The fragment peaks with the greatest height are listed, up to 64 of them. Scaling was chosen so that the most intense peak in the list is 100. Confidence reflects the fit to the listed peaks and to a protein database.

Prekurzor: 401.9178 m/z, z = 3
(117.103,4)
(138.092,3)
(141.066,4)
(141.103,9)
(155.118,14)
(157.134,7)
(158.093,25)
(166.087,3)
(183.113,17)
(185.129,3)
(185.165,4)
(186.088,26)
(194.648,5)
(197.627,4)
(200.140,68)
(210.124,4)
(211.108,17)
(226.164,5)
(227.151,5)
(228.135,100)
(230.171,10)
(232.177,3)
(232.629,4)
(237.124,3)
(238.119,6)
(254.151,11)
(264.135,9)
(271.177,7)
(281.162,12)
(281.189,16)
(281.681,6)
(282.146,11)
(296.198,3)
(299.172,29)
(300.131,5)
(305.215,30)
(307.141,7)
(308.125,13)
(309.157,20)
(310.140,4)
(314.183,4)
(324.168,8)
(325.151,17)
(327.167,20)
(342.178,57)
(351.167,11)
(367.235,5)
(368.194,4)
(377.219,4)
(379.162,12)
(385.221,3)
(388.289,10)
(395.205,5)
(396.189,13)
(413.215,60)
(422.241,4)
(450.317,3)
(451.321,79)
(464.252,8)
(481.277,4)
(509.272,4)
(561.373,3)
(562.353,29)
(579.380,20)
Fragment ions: 451.32 y1, 226.16 y1 2+, 579.38 y2, 228.14 b2, 342.18 b3, 413.22 b4, 561.37 y2-H2O, 562.35 y2-NH3, 281.68 y2-NH3 2+, 210.12 b2-H2O, 211.11 b2-NH3, 324.17 b3-H2O, 325.15 b3-NH3, 395.21 b4-H2O, 396.19 b4-NH3, 509.27 b5-NH3, 200.14 a2, 314.18 a3, 385.22 a4, 157.13 internal-AI-CO, 158.09 internal-NA-CO, 185.13 internal-AI, 186.09 internal-NA, 299.17 internal-LNA, 305.22 cleaved tag
Candidates: {"NLNAIVQK[TMTpro]": "near certain, 98%"}
Calculated mass: 1202.7308 Da; Precursor mass error: +0.7 ppm; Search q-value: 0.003; Species: Mus musculus

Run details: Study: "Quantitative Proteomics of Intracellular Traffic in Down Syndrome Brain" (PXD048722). The sample was taken from Mus musculus. Experimental condition: strain: Ts65Dn x B6C3F1 offspring; material: cerebral cortex synaptic fraction; extract: Triton-insoluble synaptic fraction. Digestion was done with trypsin. Source instrument: Orbitrap Fusion.